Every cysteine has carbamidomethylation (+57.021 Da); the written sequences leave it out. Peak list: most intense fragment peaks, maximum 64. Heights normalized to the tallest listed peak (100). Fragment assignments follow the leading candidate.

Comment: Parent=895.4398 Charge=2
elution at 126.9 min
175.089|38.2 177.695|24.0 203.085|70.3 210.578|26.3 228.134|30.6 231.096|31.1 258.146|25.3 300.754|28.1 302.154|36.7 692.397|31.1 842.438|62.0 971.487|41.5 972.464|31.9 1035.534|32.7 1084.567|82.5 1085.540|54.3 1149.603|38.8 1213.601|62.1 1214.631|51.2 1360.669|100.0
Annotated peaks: 231.096 -> y2, 842.438 -> y7, 971.487 -> y8, 1084.567 -> y9, 1213.601 -> y10, 1360.669 -> y11, 203.085 -> b2, 302.154 -> b3, 175.089 -> a2, 228.134 -> int(VQ)
Possible peptides: {"MAVQFELEDLNLRPD": "99%"}
Modifications: none
Share of listed intensity explained: 62%
Bonds covered: 8 of 14
Source protein: Mitochondrial-processing peptidase subunit alpha (PMPCA, Q10713)
Location: 186-200
Taxon: Homo sapiens
Precursor neutral mass: 1788.865 Da
Termini: one end was not made by the enzyme
Stretches of unproven order: M1-A2, D9-R13, P14-D15

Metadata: This sample is of Homo sapiens origin. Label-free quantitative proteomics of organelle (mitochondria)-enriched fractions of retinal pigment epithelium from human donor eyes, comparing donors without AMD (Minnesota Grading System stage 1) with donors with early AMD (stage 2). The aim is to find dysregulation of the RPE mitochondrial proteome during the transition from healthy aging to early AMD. Recorded for this sample: material: retinal pigment epithelium, organelle-enriched fraction; clinical group: no AMD (Minnesota Grading System stage 1). Peptides were generated by digestion with trypsin. Source instrument: Orbitrap Fusion Lumos.